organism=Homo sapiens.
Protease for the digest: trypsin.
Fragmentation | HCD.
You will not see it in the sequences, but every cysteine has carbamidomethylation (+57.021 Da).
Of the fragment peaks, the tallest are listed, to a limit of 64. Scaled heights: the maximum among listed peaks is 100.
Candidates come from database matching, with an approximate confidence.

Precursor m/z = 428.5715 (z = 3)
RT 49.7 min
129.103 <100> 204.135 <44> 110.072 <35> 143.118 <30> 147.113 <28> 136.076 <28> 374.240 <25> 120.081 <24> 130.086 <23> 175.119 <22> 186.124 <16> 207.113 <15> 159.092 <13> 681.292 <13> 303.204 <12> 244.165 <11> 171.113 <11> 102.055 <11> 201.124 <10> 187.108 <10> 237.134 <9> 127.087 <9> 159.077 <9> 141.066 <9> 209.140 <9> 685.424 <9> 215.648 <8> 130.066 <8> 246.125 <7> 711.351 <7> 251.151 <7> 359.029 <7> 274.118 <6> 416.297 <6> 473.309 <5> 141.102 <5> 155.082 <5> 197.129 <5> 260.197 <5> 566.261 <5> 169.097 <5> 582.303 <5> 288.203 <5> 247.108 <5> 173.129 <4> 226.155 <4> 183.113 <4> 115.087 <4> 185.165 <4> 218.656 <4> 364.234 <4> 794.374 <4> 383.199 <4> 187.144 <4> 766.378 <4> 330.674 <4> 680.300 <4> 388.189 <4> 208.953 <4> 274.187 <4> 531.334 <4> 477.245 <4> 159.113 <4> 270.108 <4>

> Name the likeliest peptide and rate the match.
QYKYDLVAVGK - 0.99

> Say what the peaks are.
y1	147.113
y2	204.135
y3	303.204
y4	374.240
y5	473.309
y1-H2O	129.103
y1-NH3	130.086
y2-H2O	186.124
y2-NH3	187.108
b2-H2O	274.118
b4-NH3	566.261
b5-H2O	680.300
b5-NH3	681.292
b6-NH3	794.374
Imm-Y	136.076

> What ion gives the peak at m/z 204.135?
You are looking at y2 at m/z 204.135, which corresponds to the last 2 residues (GK), charge 1+.

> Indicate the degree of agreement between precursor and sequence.
Expected m/z 428.5713; deviation +0.4 ppm.

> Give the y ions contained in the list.
y1, y2, y3, y4 and y5.

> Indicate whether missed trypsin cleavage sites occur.
Cleavage was missed after K3, for a total of 1.